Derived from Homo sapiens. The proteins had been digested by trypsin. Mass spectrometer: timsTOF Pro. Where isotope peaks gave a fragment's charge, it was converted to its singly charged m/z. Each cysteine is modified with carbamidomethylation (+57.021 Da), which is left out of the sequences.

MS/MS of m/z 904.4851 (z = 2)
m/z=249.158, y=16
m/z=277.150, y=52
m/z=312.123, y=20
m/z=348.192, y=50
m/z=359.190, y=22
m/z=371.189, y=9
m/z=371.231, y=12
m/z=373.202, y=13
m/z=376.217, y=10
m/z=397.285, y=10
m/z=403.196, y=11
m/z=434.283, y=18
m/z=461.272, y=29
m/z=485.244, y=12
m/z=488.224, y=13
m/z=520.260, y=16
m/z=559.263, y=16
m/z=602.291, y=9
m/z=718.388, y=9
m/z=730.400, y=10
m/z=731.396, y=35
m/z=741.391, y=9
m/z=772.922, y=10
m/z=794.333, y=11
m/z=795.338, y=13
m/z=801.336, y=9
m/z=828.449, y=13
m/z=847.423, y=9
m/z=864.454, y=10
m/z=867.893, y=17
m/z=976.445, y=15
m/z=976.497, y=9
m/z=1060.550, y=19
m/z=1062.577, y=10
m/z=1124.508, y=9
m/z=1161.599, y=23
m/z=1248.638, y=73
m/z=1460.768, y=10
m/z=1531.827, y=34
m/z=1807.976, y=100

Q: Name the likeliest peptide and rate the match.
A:
1) YIAIVSTTVETKEPEK: 99%

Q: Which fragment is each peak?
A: 249.158 is a2; 277.150 is b2; 348.192 is b3; 359.190 is int(ETK); 371.231 is int(AIVS); 373.202 is y3; 461.272 is b4; 718.388 is b13^2+; 730.400 is b7-H2O; 731.396 is y6; 1060.550 is y9; 1161.599 is y10; 1248.638 is y11; 1460.768 is y13; 1531.827 is y14; 1807.976 is precursor